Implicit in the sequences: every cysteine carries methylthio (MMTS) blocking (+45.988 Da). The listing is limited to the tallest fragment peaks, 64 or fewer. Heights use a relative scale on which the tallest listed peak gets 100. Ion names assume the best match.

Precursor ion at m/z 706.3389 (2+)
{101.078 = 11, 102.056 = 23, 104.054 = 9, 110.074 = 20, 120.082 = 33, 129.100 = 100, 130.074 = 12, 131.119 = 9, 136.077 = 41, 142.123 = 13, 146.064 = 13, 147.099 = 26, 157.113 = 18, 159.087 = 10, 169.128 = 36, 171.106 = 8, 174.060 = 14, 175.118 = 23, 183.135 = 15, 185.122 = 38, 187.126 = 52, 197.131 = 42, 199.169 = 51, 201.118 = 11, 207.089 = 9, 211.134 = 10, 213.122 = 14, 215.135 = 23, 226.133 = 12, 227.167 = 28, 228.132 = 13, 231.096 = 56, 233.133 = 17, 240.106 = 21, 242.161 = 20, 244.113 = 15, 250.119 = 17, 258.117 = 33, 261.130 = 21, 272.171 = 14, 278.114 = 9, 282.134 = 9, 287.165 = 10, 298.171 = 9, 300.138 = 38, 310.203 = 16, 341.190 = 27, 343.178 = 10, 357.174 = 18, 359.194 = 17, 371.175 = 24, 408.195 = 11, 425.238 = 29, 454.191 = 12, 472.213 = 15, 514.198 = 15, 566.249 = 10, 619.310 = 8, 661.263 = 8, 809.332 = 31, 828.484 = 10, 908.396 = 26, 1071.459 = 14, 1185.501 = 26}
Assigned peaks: 136.08 [Imm-Y]; 809.33 [y6+]; 908.40 [y7+]; 1185.50 [y9+]; 102.06 [Imm-E]; 175.12 [y1+]; 1071.46 [y8+]; 566.25 [y4+]
Candidate: ILNYVNELCER
Confidence: 90%
Mods: only the fixed ones | Theoretical neutral mass: 1410.6636 Da | Mass error: -0.2 ppm | Matched intensity: 14% | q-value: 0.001 | Observed mass: 1410.663 Da

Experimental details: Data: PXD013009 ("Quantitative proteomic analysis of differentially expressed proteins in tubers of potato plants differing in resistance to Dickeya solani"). Biological source: Solanum tuberosum. The sample: material: tuber tissue. Digestion of the proteins employed trypsin. Acquisition was done on Q Exactive.